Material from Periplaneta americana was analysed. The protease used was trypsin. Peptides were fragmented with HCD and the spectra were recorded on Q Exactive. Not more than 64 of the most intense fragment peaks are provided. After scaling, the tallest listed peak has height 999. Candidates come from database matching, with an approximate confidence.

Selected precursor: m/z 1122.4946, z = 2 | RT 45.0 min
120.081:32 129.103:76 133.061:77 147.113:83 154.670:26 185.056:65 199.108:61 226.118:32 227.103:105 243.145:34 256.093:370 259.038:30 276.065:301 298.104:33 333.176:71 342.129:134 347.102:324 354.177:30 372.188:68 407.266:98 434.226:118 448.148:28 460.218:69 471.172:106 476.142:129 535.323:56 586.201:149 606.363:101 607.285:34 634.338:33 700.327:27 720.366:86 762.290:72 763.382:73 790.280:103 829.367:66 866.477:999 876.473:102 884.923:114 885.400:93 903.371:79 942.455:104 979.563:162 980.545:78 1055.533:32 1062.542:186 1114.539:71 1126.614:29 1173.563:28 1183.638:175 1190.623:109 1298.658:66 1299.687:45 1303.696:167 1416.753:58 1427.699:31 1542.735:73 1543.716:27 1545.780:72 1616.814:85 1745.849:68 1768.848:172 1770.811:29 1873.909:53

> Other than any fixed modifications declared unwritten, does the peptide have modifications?
Yes; carbamidomethylation on C2.

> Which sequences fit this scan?
DC(+57.02)AEPEDEDGFIPYAQFLK
Probability correct: 99%

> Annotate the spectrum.
y7: 866.48
b3: 347.10
b2: 276.07
y10: 1183.64
y15: 1768.85
y8: 979.56
int(PEDED): 586.20
int(PED): 342.13
b4: 476.14
y15 2+: 884.92
int(EPED): 471.17
int(EP): 227.10
y5: 606.36
y3: 407.27
int(PYAQFL): 720.37
y1: 147.11
y1-H2O: 129.10
y13: 1542.74
int(PYAQ): 460.22
y11: 1298.66
int(EP-CO): 199.11
y4: 535.32
int(PYAQF): 607.29
immonium F: 120.08
y12: 1427.70
y9: 1126.61
a4: 448.15